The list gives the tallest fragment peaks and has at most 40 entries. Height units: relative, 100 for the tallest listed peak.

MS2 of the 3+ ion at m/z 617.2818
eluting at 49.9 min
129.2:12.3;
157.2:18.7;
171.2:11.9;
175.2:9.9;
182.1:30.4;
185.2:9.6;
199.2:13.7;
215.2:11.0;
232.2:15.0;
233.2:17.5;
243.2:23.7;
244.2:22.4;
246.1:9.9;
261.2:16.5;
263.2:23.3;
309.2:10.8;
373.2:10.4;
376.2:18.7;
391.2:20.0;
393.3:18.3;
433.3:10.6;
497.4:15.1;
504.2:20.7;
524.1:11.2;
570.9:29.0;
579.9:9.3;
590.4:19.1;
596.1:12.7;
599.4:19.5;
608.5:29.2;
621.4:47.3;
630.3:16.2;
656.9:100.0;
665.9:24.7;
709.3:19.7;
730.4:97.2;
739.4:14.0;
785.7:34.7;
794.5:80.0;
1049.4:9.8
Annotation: none made
Sequence: unknown
Precursor neutral mass: 1848.824 Da

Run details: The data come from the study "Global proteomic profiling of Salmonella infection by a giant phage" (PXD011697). The sample material stems from Salmonella phage SPN3US. The sample: material: cells; medium: M9CA medium with glucose. The protease used was trypsin. Spectra from Orbitrap Fusion Lumos. Fragment tolerance: 0.5 m/z.